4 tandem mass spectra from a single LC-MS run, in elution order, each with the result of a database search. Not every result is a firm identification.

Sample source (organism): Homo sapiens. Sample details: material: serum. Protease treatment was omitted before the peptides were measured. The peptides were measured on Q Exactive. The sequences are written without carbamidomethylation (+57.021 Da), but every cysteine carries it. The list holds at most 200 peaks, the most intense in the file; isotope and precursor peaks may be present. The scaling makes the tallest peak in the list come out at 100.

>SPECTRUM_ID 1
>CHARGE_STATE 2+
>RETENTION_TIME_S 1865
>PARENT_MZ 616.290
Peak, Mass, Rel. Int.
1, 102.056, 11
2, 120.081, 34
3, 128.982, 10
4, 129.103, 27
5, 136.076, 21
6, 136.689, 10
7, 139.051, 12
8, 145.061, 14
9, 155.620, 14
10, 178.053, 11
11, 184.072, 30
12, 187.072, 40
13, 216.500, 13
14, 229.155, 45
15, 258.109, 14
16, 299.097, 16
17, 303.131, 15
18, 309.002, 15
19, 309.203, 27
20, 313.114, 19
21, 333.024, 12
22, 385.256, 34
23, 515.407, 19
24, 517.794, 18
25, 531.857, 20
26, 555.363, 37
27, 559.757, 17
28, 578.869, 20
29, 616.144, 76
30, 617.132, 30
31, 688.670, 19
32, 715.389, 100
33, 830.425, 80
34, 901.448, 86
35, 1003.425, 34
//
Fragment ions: y(2) +PL at 229.16, y(3) +R at 385.26, y(5) +GL at 555.36, y(6) +C at 715.39, y(7) +D at 830.43, y(8) +A at 901.45, b(2) +GS at 145.06, b(10) at 1003.43, b(3)-18 at 184.07, b(4)-18 at 313.11, internal-GE at 187.07, internal-GEA at 258.11, imm. E at 102.06
Peptide call: GSGEADCGLRPL
Match probability: 0.99
Not ruled out: none found
Mods: only the fixed ones; Elemental formula: C49H82N16O19S

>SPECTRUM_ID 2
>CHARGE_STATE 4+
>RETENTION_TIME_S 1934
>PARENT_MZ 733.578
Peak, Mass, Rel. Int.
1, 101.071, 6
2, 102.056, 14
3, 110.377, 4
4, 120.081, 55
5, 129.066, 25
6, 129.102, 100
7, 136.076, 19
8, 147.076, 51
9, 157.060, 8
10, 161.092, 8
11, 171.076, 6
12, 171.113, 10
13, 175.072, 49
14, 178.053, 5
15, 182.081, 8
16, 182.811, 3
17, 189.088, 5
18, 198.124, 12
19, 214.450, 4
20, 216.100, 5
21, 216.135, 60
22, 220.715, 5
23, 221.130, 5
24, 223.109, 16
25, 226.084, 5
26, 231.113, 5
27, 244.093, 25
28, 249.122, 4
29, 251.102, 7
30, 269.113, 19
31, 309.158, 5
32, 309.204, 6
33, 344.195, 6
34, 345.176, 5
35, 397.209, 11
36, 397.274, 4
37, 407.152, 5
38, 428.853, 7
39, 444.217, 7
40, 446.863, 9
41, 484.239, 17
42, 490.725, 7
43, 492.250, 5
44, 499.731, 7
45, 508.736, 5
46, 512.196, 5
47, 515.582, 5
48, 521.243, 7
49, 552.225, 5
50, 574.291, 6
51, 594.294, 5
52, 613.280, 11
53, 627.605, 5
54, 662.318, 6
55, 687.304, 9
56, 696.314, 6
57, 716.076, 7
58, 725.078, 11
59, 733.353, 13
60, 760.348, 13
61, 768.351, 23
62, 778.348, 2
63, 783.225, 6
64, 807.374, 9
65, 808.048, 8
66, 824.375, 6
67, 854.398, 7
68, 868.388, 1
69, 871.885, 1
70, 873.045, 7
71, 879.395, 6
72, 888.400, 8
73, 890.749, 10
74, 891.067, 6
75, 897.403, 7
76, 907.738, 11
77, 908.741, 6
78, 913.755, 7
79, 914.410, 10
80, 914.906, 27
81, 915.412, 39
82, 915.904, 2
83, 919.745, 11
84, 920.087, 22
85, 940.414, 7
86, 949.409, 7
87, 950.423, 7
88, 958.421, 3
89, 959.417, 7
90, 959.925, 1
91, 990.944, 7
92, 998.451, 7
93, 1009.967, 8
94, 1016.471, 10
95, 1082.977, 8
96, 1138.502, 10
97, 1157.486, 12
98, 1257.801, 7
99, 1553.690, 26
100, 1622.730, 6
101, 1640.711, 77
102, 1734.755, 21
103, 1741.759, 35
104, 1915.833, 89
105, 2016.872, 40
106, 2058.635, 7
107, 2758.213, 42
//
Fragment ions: nothing assigned
Peptide call: unidentified

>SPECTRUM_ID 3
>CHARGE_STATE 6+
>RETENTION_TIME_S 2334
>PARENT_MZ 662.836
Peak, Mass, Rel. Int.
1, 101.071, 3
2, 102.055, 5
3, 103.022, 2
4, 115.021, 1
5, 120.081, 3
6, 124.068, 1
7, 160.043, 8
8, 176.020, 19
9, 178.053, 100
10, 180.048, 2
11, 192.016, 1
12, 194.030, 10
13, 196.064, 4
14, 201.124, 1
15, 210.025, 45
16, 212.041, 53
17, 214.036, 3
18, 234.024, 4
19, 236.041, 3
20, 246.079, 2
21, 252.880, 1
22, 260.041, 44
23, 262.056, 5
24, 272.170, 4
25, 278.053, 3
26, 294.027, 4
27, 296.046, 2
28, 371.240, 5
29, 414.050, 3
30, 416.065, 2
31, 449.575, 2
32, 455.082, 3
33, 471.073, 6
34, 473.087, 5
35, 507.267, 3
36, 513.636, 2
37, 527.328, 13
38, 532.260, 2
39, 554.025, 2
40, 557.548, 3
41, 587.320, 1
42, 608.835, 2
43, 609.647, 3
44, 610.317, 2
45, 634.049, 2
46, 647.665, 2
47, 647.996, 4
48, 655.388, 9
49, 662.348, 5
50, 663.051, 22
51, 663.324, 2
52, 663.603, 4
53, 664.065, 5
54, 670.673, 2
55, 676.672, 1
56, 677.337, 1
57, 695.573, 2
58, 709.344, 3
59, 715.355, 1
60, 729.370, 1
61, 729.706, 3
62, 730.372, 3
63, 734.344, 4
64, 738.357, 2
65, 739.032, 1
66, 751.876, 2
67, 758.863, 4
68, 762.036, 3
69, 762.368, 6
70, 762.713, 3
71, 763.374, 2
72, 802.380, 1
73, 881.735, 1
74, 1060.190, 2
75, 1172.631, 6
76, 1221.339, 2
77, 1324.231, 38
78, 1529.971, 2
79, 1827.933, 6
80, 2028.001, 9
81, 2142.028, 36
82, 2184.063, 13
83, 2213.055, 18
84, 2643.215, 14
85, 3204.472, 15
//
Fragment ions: nothing assigned
Peptide call: none found

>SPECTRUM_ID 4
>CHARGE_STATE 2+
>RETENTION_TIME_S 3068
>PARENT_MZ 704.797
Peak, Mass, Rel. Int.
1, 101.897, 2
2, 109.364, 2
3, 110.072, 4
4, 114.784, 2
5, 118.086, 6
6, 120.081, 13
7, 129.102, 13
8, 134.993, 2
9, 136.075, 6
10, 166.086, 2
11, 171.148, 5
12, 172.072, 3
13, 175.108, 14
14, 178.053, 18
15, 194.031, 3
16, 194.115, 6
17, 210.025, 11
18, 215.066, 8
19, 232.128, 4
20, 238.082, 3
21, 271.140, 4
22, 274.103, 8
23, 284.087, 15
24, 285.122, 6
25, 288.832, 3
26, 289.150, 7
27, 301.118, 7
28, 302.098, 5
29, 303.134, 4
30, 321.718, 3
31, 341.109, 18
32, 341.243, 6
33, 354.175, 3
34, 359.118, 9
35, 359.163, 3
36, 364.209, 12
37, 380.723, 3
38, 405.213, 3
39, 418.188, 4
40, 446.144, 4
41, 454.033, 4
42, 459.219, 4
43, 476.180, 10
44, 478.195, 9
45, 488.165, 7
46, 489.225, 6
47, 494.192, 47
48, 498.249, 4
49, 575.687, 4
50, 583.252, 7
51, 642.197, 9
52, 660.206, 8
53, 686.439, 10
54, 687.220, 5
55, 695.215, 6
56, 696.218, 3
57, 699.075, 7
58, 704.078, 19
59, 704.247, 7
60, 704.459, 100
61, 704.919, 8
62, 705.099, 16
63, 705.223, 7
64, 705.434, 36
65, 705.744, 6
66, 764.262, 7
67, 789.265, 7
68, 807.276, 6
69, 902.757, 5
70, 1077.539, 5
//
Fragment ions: y(1) +V at 118.09, y(2) +G at 175.11, y(3) +N at 289.15, y(4) +E at 418.19, y(5) +A at 489.23, b(7) at 764.26, y(3)-18 at 271.14
Peptide call: GCSWESGRAENGV
Match probability: 0.45
Not ruled out: PWGDCSRTCGGGV - 0.05
The fragments do not clearly separate these candidates.